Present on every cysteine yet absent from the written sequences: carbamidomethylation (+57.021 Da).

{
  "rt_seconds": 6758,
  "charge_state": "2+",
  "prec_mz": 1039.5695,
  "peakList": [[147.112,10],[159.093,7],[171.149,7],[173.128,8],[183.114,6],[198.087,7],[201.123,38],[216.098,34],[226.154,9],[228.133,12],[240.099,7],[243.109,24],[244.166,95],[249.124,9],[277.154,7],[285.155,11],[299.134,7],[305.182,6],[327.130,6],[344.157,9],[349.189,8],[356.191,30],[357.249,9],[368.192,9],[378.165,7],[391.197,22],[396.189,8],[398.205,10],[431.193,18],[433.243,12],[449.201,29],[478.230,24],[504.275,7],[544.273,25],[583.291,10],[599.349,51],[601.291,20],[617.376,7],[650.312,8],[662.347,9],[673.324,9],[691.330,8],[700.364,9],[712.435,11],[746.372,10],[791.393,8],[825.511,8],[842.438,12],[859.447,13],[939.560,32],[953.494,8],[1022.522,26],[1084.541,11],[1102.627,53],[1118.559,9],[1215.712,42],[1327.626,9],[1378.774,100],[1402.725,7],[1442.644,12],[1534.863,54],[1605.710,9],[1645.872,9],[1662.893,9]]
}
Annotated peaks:
  147.112 y1
  244.166 y2
  357.249 y3
  599.349 y5
  712.435 y6
  825.511 y7
  939.560 y8
  1102.627 y9
  1215.712 y10
  1378.774 y11
  1534.863 y13
  201.123 b2
  544.273 b5
  601.291 b6
  700.364 b7
  226.154 y2-H2O
  183.114 b2-H2O
  398.205 b4-H2O
  173.128 a2
  198.087 internal-SQ-H2O
  216.098 internal-SQ
  228.133 internal-NL
  243.109 internal-NQ
  277.154 internal-YL
  285.155 internal-QGV
  344.157 internal-SQQ
  356.191 internal-INQ
  391.197 internal-LYN
  433.243 internal-GVYL
Possible sequences:
1) VTSQQGVYLYNLINQIPK, probability 99%
Chemical formula: C95H152N24O28
Precursor error: +1.8 ppm
Intensity explained: 68%
Backbone bonds with an ion: 13 of 17
Taxon: Streptococcus mutans

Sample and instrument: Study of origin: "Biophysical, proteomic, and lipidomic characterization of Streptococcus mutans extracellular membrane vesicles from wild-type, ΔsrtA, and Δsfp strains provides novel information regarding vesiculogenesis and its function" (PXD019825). Biological source: Streptococcus mutans serotype C. Streptococcus mutans wild type and deletion mutants of sortase A and the 4'-phosphopantetheinyl transferase Sfp were compared. These runs are the proteomes of cytoplasmic membrane preparations from each strain. The design tests how the gene deletions change the membrane proteome. Enzyme: trypsin. Mass spectrometer used: Q Exactive HF.